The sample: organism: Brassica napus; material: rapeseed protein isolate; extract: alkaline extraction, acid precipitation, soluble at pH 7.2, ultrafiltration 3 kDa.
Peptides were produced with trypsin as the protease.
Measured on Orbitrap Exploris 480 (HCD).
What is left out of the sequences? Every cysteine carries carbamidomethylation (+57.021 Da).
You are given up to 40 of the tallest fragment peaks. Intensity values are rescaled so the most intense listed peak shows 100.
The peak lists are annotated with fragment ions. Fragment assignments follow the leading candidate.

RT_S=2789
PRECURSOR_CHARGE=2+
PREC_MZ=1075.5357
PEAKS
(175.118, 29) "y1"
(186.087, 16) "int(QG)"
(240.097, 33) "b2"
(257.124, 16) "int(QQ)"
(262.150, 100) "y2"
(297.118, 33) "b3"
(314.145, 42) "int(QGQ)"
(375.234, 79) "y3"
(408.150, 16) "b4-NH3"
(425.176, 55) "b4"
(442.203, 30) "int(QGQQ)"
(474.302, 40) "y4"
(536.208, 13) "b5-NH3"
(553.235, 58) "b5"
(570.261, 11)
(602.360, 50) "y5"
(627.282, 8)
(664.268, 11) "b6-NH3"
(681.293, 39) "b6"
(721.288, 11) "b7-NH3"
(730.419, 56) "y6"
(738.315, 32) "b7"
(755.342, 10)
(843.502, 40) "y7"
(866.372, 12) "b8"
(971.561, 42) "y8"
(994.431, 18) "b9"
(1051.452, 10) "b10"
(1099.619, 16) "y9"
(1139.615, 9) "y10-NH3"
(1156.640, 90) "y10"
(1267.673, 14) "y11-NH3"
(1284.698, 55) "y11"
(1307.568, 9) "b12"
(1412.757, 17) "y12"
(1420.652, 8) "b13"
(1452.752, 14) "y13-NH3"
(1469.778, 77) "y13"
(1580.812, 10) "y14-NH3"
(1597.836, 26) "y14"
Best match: (pyro)-QQGQQQGQQGQQLQQVISR
How sure: 0.99
Modified residues: cyclisation to pyroglutamate on the N-terminus
Molecular formula: C87H144N32O32
Calculated monoisotopic mass: 2149.0624 Da
Bond coverage: 17 of 18
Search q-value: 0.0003